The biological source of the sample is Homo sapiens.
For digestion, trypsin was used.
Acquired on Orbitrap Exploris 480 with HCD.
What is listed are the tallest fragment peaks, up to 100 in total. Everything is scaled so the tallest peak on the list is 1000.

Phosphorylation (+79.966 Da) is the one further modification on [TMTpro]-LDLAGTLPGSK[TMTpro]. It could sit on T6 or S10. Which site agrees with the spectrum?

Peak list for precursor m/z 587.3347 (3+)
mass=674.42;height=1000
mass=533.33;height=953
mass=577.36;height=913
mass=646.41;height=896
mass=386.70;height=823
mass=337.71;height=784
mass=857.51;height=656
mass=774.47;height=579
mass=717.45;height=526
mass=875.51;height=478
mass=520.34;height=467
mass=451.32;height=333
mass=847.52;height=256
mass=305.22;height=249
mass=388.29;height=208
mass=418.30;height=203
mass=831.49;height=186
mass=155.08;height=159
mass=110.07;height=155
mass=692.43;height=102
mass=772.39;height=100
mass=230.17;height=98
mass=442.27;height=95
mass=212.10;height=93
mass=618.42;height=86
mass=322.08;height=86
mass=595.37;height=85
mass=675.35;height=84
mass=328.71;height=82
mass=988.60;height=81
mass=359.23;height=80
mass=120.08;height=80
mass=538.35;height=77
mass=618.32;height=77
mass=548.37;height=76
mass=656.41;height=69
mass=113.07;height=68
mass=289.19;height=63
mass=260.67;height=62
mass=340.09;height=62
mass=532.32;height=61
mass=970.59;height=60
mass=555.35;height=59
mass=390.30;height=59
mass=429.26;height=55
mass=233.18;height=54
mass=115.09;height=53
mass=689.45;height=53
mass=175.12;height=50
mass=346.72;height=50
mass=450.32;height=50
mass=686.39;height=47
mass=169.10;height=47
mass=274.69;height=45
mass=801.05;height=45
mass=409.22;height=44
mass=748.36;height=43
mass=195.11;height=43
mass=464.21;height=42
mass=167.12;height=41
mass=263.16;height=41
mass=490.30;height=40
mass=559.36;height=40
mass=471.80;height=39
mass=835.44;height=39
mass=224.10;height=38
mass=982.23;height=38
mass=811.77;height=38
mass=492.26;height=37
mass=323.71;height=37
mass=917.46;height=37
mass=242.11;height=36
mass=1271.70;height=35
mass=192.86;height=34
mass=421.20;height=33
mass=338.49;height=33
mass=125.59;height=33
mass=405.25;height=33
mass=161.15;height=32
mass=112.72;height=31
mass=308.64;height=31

The evidence from y4^2+ at 386.70, y4 at 772.39 and b6 at 875.51 fits S10 and not T6. The peptide is [TMTpro]-LDLAGTLPGS[Phospho]K[TMTpro], with the modification on S10.

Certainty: near certain
Peak assignments:
- internal-PG, 155.08
- y2-H3PO4^2+, 260.67
- y3-H3PO4^2+, 289.19
- tag ion, 305.22
- internal-PGS[Phospho], 322.08
- y4-H3PO4^2+, 337.71
- y4^2+, 386.70
- a1, 390.30
- b1, 418.30
- y1, 451.32
- y2-H3PO4, 520.34
- b2, 533.33
- y3-H3PO4, 577.36
- y2, 618.32
- a3, 618.42
- b3, 646.41
- y4-H3PO4, 674.42
- y3, 675.35
- a4, 689.45
- b4, 717.45
- y4, 772.39
- b5, 774.47
- a6, 847.52
- b6-H2O, 857.51
- b6, 875.51
- b7-H2O, 970.59
- b7, 988.60